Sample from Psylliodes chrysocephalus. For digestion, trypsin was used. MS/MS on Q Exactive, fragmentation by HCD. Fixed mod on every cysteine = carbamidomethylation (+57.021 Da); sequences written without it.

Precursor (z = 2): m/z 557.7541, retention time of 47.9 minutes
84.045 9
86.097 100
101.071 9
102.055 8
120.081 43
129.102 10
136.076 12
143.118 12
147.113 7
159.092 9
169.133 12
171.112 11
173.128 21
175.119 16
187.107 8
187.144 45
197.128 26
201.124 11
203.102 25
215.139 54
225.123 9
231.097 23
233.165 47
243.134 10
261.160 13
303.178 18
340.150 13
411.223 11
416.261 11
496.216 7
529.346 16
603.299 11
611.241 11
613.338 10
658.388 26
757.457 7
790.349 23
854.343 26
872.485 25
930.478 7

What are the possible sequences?
LFGWDSSM[Oxidation]R 99%

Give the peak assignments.
86.097 L/I immonium | 120.081 F immonium | 159.092 W immonium | 175.119 y1 | 233.165 a2 | 261.160 b2 | 496.216 y4 | 611.241 y5 | 790.349 y7-CH4SO | 854.343 y7

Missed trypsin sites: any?
No site was missed.

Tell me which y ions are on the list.
y1, y4, y5 and y7.

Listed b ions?
b2.

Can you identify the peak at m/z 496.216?
m/z 496.216 is due to y4, that is, the last 4 residues (SSMR), charge 1+.